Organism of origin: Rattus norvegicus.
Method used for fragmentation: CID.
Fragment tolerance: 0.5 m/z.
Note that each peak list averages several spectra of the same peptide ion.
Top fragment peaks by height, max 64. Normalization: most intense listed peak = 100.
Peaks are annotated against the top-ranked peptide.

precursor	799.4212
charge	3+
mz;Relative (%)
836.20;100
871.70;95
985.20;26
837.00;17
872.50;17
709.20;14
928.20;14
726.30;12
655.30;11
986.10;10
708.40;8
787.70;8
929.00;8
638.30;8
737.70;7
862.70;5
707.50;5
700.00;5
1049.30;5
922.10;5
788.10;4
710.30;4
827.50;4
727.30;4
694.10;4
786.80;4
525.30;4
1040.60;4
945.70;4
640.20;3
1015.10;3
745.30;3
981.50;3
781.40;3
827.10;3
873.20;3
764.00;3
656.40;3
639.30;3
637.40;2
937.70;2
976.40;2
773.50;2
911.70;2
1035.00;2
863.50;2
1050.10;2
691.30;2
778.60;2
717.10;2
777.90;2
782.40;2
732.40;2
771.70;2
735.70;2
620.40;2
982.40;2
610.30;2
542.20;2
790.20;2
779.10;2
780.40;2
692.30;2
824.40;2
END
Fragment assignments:
836.20 → y15²⁺
871.70 → y16²⁺
985.20 → y8 or y18²⁺
709.20 → y6
928.20 → y17²⁺
726.30 → b7
655.30 → b6
708.40 → b7-H2O
710.30 → y6 M+1
727.30 → b7 M+1
656.40 → b6 M+1
Likeliest peptide: KIKGDLALSGNLSNLYAM(+15.99)TQDK, probability 90%
Calculated monoisotopic mass: 2395.2417 Da
Order not fixed by the main ion series: K1-D5, L8-Y16, A17-K22